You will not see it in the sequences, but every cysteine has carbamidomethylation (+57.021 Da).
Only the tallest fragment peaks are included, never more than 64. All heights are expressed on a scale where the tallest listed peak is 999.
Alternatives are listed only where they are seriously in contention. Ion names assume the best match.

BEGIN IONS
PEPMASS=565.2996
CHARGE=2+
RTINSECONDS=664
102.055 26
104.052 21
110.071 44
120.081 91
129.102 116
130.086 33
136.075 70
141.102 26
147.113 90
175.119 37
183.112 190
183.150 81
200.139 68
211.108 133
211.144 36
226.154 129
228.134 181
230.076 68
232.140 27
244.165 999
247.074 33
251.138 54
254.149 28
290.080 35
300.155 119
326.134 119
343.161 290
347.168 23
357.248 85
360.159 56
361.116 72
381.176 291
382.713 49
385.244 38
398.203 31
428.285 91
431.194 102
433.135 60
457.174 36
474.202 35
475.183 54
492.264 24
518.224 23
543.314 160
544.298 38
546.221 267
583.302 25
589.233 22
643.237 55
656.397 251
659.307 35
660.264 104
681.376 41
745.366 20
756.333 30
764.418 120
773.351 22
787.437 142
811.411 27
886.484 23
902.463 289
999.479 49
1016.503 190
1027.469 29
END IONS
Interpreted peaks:
  147.113 y1 +K
  244.165 y2 +P
  357.248 y3 +I
  428.285 y4 +A
  543.314 y5 +D
  656.397 y6 +I
  787.437 y7 +M
  902.463 y8 +D
  1016.503 y9 +N
  228.134 b2 +LN
  343.161 b3 +D
  474.202 b4 +M
  773.351 b7 +IDA
  129.102 y1-H2O
  130.086 y1-NH3
  226.154 y2-H2O
  999.479 y9-NH3
  211.108 b2-NH3
  326.134 b3-NH3
  457.174 b4-NH3
  200.139 a2
  183.150 IP-CO internal
  211.144 IP internal
  230.076 ND internal
  247.074 DM internal
  300.155 IDA internal
  360.159 DMI internal
  361.116 NDM internal
  431.194 MIDA internal
  475.183 DMID internal
  104.052 M immonium
Call: LNDMIDAIPK
Estimated confidence: near certain, 99%
Formula: C49H84N12O16S
Matched intensity: 67%
Bond coverage: 9 of 9
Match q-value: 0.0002
Stretches of unproven order: none

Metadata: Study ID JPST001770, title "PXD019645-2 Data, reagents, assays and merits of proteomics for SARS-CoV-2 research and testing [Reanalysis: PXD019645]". Digestion enzyme: trypsin. Source instrument: Orbitrap Fusion Lumos.